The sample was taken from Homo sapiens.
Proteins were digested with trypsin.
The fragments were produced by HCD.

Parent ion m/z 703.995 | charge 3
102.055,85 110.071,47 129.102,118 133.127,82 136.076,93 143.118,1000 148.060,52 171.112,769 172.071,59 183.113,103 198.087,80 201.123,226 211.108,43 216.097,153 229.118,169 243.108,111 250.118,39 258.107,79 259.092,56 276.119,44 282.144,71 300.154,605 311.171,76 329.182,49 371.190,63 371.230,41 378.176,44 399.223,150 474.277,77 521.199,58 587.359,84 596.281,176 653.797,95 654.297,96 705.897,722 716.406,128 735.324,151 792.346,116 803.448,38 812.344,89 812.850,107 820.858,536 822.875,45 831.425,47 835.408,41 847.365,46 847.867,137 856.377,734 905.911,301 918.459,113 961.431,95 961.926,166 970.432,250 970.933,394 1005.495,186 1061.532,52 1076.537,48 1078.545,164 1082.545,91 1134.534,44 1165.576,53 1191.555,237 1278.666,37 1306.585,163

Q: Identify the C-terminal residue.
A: Lysine [K].

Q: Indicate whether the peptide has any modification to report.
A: No, there is none to report.

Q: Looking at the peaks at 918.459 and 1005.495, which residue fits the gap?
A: A difference of 87.036 is observed; it matches serine (S), residue mass 87.032.

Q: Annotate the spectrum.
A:
| m/z | ion |
|---|---|
| 474.277 | y(4) |
| 587.359 | y(5) +L |
| 716.406 | y(6) +E |
| 831.425 | y(7) +D |
| 918.459 | y(8) +S |
| 1005.495 | y(9) +S |
| 1134.534 | y(10) +E |
| 1191.555 | y(11) +G |
| 596.281 | y(11)^2 |
| 1306.585 | y(12) +D |
| 653.797 | y(12)^2 |
| 735.324 | y(13)^2 +Y |
| 792.346 | y(14)^2 +N |
| 820.858 | y(15)^2 +G |
| 856.377 | y(16)^2 +A |
| 905.911 | y(17)^2 +V |
| 970.432 | y(18)^2 +E |
| 171.112 | b(2) +AV |
| 300.154 | b(3) +E |
| 399.223 | b(4) +V |
| 129.102 | y(1)-18 |
| 812.344 | y(15)-17^2 |
| 847.365 | y(16)-18^2 |
| 847.867 | y(16)-17^2 |
| 961.431 | y(18)-18^2 |
| 961.926 | y(18)-17^2 |
| 282.144 | b(3)-18 |
| 143.118 | a(2) |
| 371.230 | a(4) |
| 172.071 | int GN |
| 201.123 | int VE-28 |
| 211.108 | int VE-18 |
| 229.118 | int VE |
| 243.108 | int AGN |
| 102.055 | E immonium |
| 136.076 | Y immonium |
| 654.297 | y(12)^2 13C |
| 812.850 | y(15)-17^2 13C |
| 970.933 | y(18)^2 13C |

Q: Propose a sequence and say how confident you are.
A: AVEVAGNYDGESSDELRNGK
Probability correct: 99%